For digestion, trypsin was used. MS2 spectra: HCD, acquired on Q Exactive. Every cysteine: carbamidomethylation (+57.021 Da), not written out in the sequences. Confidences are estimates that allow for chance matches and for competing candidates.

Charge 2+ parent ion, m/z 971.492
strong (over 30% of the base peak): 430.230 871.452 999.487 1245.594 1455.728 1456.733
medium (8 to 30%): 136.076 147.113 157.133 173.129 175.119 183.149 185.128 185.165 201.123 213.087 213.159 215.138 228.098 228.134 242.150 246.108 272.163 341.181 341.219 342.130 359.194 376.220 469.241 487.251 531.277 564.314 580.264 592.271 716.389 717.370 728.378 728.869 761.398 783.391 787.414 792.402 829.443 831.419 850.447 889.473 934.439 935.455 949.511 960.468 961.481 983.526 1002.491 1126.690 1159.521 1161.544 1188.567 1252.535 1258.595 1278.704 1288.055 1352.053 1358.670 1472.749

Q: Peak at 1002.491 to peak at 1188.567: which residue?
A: Gap 186.076: tryptophan (W), residue mass 186.079.

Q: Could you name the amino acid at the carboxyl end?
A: Lysine, written K.

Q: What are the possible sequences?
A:
1. TGSLQPIGWMPNVDEAVK (very strong, 99%)

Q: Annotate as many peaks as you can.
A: 147.113 -> y1, 228.098 -> b3-18, 246.108 -> b3, 341.181 -> b4-18, 359.194 -> b4, 469.241 -> b5-18, 487.251 -> b5, 783.391 -> y14-18^2, 792.402 -> y14^2, 871.452 -> y8, 1002.491 -> y9, 1188.567 -> y10, 1245.594 -> y11, 1358.670 -> y12, 1455.728 -> y13, 1456.733 -> y13 M+1